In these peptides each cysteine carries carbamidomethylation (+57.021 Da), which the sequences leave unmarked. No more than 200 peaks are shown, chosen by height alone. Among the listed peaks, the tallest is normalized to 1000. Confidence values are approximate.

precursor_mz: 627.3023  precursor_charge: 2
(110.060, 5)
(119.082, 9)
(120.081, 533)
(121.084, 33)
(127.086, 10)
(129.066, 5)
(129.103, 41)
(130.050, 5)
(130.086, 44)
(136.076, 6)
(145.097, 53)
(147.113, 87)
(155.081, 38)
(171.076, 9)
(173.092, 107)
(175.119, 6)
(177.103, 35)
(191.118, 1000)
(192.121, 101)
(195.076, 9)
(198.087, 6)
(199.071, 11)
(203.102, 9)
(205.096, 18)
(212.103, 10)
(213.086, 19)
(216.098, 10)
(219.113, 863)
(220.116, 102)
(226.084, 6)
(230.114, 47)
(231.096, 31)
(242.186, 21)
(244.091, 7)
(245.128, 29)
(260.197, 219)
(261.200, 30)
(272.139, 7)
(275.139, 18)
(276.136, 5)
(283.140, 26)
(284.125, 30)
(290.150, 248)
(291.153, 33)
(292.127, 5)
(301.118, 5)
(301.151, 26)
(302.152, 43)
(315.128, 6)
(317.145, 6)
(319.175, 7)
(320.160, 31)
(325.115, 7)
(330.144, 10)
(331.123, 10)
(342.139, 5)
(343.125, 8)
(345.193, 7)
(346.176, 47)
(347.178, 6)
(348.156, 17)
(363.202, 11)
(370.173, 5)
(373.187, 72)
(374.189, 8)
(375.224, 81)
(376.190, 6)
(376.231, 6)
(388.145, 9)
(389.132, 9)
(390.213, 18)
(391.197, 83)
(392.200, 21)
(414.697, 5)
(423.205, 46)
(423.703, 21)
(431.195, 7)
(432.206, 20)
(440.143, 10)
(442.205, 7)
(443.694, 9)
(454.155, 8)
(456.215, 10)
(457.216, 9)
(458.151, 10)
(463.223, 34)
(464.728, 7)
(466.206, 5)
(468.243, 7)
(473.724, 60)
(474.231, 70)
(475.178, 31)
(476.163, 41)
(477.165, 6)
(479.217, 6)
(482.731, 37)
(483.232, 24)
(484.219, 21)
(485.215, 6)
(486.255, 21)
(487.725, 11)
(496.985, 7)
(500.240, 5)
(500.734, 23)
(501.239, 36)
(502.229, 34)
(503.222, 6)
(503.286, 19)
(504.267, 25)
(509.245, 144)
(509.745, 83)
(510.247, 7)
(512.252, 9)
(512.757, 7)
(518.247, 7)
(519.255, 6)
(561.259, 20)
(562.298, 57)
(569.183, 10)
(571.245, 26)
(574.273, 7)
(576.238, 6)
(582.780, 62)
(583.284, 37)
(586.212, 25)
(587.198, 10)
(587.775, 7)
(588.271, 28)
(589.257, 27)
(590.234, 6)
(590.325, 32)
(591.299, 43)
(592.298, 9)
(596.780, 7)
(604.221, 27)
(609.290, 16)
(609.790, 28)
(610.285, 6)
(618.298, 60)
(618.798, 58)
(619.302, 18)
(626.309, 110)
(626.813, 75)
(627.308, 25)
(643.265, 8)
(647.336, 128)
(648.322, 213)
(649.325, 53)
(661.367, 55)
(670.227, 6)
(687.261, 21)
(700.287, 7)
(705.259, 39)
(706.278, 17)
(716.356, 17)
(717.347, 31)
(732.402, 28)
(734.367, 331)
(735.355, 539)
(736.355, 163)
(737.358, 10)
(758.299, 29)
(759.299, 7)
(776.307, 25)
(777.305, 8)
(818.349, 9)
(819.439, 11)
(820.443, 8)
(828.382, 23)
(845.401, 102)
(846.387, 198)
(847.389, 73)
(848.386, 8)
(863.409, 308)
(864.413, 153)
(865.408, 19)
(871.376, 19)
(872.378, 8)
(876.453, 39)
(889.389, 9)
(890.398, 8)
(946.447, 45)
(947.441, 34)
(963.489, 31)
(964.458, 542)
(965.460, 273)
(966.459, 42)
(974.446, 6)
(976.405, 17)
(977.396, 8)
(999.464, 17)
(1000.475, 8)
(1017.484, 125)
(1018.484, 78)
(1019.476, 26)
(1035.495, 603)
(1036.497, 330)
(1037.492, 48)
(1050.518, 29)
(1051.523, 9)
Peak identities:
120.081,imm(F)
121.084,imm(F) M+1
129.103,y1-H2O
130.086,y1-NH3
145.097,internal AT-CO
147.113,y1
155.081,internal AT-H2O
173.092,internal AT
191.118,a2
192.121,a2 M+1
198.087,internal QS-H2O
212.103,internal TQ-H2O
216.098,internal QS
219.113,b2
220.116,b2 M+1
230.114,internal TQ
242.186,y2-H2O
260.197,y2
261.200,y2 M+1
272.139,b3-H2O
283.140,internal ATQ-H2O
290.150,b3
291.153,b3 M+1
301.151,internal ATQ
302.152,internal FAT-H2O
317.145,internal TQS
320.160,internal FAT
363.202,a4
373.187,b4-H2O
374.189,b4-H2O M+1
375.224,y3
376.231,y3 M+1
389.132,internal GSQ(+0.98)D
391.197,b4
392.200,b4 M+1
423.205,y8-H2O²⁺
423.703,y8-H2O²⁺ M+1
432.206,y8²⁺
473.724,y9-H2O²⁺
482.731,y9²⁺
483.232,y9²⁺ M+1
486.255,y4-H2O
501.239,b5-H2O
502.229,b5-NH3
504.267,y4
509.245,y10-H2O²⁺
509.745,y10-H2O²⁺ M+1
510.247,y10-H2O²⁺ M+2
518.247,y10²⁺
574.273,y5-NH3
582.780,y11-H2O²⁺
583.284,y11-H2O²⁺ M+1
588.271,b6-H2O
589.257,b6-NH3
591.299,y5
592.298,y5 M+1
618.298,precursor-H2O²⁺
618.798,precursor-H2O²⁺ M+1
619.302,precursor-H2O²⁺ M+2
627.308,precursor²⁺
648.322,y6
649.325,y6 M+1
717.347,y7-H2O
735.355,y7
736.355,y7 M+1
737.358,y7 M+2
845.401,y8-H2O
846.387,y8-NH3
847.389,y8-NH3 M+1
848.386,y8-NH3 M+2
863.409,y8
864.413,y8 M+1
946.447,y9-H2O
964.458,y9
965.460,y9 M+1
966.459,y9 M+2
976.405,b10-H2O
1017.484,y10-H2O
1018.484,y10-H2O M+1
1035.495,y10
1036.497,y10 M+1
1037.492,y10 M+2
Top candidate: AFATQSGSQ(+0.98)DLK [near certain]
Matched intensity: 79%; Source protein: Early growth response protein 1 (EGR1, P18146); Residues: 294-305; Taxon: Homo sapiens; Measured neutral mass: 1252.590 Da

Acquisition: The biological source of the sample is Homo sapiens. Digestion of the proteins employed trypsin. Fragmentation used: HCD.